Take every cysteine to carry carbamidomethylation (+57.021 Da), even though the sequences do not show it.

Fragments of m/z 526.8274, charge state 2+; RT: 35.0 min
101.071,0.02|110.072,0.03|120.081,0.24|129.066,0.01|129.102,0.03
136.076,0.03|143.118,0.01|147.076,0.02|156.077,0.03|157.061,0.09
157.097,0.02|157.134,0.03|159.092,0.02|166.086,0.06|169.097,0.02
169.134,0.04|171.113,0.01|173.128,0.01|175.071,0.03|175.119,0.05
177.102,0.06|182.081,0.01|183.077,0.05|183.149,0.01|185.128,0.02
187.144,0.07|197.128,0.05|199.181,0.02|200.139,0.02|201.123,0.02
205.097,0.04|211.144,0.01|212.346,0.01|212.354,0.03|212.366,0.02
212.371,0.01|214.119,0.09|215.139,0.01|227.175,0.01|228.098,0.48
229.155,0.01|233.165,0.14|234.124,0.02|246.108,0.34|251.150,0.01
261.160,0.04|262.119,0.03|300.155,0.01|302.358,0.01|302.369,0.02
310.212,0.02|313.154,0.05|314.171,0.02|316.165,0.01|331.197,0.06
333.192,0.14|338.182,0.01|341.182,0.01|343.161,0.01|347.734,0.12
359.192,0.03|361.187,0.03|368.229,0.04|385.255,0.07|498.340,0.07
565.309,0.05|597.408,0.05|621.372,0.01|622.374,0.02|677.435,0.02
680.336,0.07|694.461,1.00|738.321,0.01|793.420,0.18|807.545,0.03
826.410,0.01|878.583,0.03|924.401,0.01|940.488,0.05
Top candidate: SSALPVLPLR
ID confidence: 0.99
Modifications: none
Elemental formula: C48H85N13O13
Mass error: +1.2 ppm
Intensity explained: 58%
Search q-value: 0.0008
Source protein: Lon protease (lon, A0A128JGR0)
Species: Legionella pneumophila
Observed mass: 1051.640 Da
Residues whose order the peaks leave open: P8-L9
Marked peaks:
147.08	a2+
157.06	b2-H2O+
157.13	AL-CO internal
169.13	PV-CO internal
175.07	b2+
175.12	y1+
183.15	LP-CO internal
185.13	AL internal
197.13	PV internal
211.14	LP internal
228.10	b3-H2O+
246.11	b3+
310.21	LPV internal
331.20	a4+
341.18	b4-H2O+
347.73	y6++
359.19	b4+
368.23	y3-NH3+
385.26	y3+
498.34	y4+
597.41	y5+
677.44	y6-NH3+
694.46	y6+
807.55	y7+
878.58	y8+

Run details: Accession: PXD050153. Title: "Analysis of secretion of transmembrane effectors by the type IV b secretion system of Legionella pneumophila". The sample under study is from Legionella pneumophila. The proteins had been digested by trypsin. Fragmentation was carried out by HCD, with Q Exactive as the instrument.